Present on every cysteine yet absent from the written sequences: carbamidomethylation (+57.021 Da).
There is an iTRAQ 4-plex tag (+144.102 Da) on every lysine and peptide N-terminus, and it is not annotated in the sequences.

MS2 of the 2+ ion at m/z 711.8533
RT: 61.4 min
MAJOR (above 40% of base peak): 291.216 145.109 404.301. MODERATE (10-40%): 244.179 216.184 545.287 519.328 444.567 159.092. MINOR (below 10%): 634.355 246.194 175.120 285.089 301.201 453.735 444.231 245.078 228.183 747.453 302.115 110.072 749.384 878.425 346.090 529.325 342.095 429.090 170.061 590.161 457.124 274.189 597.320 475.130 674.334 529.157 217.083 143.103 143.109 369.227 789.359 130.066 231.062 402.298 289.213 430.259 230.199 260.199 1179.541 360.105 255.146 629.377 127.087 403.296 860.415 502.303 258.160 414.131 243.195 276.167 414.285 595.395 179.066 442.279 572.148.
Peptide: VWDEDDDIK (confidence 99%)
Elemental formula: C57[13C]6H95N13[15N]2O22 | Calculated monoisotopic mass: 1421.6918 Da | Error: +0.2 ppm | Intensity explained: 78% | Backbone bonds with an ion: 8 of 8 | Precursor neutral mass: 1421.692 Da | Order not fixed by the main ion series: none
Marked peaks:
145.109 intact tag
159.092 imm W
216.184 a1
217.083 internal DE-CO
231.062 internal DD
244.179 b1
245.078 internal DE
274.189 y1-NH3
291.216 y1
302.115 internal WD
342.095 internal DED-H2O
346.090 internal DDD
360.105 internal DED
404.301 y2
430.259 b2
475.130 internal DEDD
502.303 y3-NH3
519.328 y3
545.287 b3
634.355 y4
674.334 b4
749.384 y5
789.359 b5
860.415 y6-H2O
878.425 y6
1179.541 y8

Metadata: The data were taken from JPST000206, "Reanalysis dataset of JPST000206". The sample was prepared from Homo sapiens. Sample details: strain: HCT116; material: cells; extract: IMAC phosphopeptide enrichment; itraq mix: metastatic clone (116, 117) and non-metastatic parent clone (114, 115). The peptides come from proteins digested with trypsin. Data acquired on LTQ Orbitrap Velos.